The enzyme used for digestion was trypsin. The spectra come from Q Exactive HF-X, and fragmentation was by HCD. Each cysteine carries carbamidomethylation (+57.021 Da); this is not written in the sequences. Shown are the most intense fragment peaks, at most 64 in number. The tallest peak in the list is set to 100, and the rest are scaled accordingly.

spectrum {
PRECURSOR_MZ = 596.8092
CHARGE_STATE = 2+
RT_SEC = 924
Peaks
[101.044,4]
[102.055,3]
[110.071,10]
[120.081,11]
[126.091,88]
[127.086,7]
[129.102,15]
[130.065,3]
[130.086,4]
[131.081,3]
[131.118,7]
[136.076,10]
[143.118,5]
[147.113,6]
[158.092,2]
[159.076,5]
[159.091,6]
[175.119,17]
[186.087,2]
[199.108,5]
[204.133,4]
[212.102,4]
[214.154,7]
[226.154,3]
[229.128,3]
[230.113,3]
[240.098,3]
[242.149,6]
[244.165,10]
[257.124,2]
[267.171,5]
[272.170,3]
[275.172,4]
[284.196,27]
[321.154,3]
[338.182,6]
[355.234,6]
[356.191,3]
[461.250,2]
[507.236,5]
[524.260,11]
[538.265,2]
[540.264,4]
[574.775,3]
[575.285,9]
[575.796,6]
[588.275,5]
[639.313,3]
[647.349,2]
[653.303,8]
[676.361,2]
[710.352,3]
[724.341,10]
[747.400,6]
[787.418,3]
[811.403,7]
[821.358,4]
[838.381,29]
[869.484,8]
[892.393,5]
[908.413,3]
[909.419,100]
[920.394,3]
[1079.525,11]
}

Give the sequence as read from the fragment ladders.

The precursor ion (m/z 596.8092, charge 2+) has a neutral mass of 1191.604 Da.

The y-ion series, read from the C-terminus, with a start of 19.018 (water plus a proton):
y1 175.119: +156.101 = R
y2 338.182: +163.063 = Y
y3 524.260: +186.078 = W
y4 653.303: +129.043 = E
y5 724.341: +71.038 = A
y6 838.381: +114.040 = N
y7 909.419: +71.038 = A
y ion 1079.525: +170.106 = a gap consistent with A + V, or G + L/I
Delta mass, final y ion to intact peptide (MH+): 113.09 = L/I

b ions in order from the N-terminus, measured from a proton (1.007):
b ion 284.196: +283.189 = a gap, left open
b ion 355.234: +71.038 = A

The steps fix L<170.106>ANAEWYR, where a mass stands for residues that they leave open. Any L could be I.

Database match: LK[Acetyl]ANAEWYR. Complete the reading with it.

170.106 = K[Acetyl] (calculated 170.106)
Its calculated mass is 1191.604 Da, and the precursor gives 1191.604.

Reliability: confident
Assigned peaks: 102.055 is E immonium, 126.091 is K(ac)-NH3 immonium, 136.076 is Y immonium, 143.118 is K(ac) immonium, 158.092 is y1-NH3, 159.091 is W immonium, 175.119 is y1, 186.087 is internal AN, 214.154 is internal K[Acetyl]A-CO, 242.149 is internal K[Acetyl]A, 257.124 is internal ANA, 267.171 is b2-NH3, 284.196 is b2, 321.154 is y2-NH3, 338.182 is y2, 355.234 is b3, 356.191 is internal K[Acetyl]AN, 507.236 is y3-NH3, 524.260 is y3, 540.264 is y8++, 653.303 is y4, 724.341 is y5, 821.358 is y6-NH3, 838.381 is y6, 892.393 is y7-NH3, 909.419 is y7, 1079.525 is y8